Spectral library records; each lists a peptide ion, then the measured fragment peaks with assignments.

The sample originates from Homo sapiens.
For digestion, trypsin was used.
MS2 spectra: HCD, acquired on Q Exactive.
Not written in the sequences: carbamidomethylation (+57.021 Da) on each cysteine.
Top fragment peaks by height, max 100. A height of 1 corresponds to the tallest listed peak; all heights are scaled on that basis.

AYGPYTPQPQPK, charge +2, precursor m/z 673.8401
110.0714|0.124
112.0864|0.016
115.0867|0.137
116.0707|0.032
119.0489|0.026
119.3089|0.020
120.0808|0.105
127.0867|0.327 internal GP-CO
129.1023|0.584 y1-H2O+
130.0861|0.119 y1-NH3+
136.0757|1.000 imm(Y)
143.1176|0.027
147.1127|0.259 y1+
155.0813|0.437 internal GP
158.0921|0.036
169.1336|0.022
175.1190|0.316
181.0607|0.024
181.0974|0.030
183.1123|0.026
185.1284|0.027
186.1237|0.048
189.2368|0.020
192.1006|0.034
197.1283|0.054
198.1240|0.046 internal PQ-CO
199.1801|0.029
201.0864|0.025
207.1128|0.647 a2+
209.1273|0.025
217.0820|0.051
218.1492|0.033
226.1182|0.494 internal PQ
226.1547|0.170 y2-H2O+
227.1759|0.066
231.0757|0.038
233.1284|0.478 internal PY-CO
233.1644|0.038
235.1078|0.174 b2+
237.1232|0.024 internal YT-CO
238.1169|0.051
242.1868|0.025
244.1651|0.730 y2+
260.1096|0.027
261.1227|0.180 internal PY
265.1183|0.045 internal YT
274.1222|0.034 b3-H2O+
283.1403|0.025
290.1490|0.059
300.1339|0.067
317.3074|0.026
318.1173|0.049
318.1472|0.118 internal YGP
321.7076|0.056
327.1649|0.040 internal TPQ
337.1487|0.034
344.1608|0.068 internal PYT-H2O
347.6961|0.042 y6++
355.1981|0.054 y3-NH3+
362.1710|0.056 internal PYT
381.1597|0.033
389.2186|0.034 y7-H2O++
391.1962|0.033
395.2056|0.030
401.1819|0.069
428.7014|0.031
431.2065|0.072
434.2429|0.051
451.2304|0.145 internal PQPQ
453.2266|0.043
455.1546|0.032
469.2770|0.670 y4+
528.2769|0.043 y9++
534.0284|0.034
579.3189|0.045
580.3124|0.037 y5-NH3+
637.2963|0.036
642.4080|0.033
644.3051|0.037
657.3733|0.041
694.3874|0.642 y6+
795.4320|0.193 y7+
870.3982|0.038
958.5023|0.037 y8+
1114.4589|0.037
Reliability: firm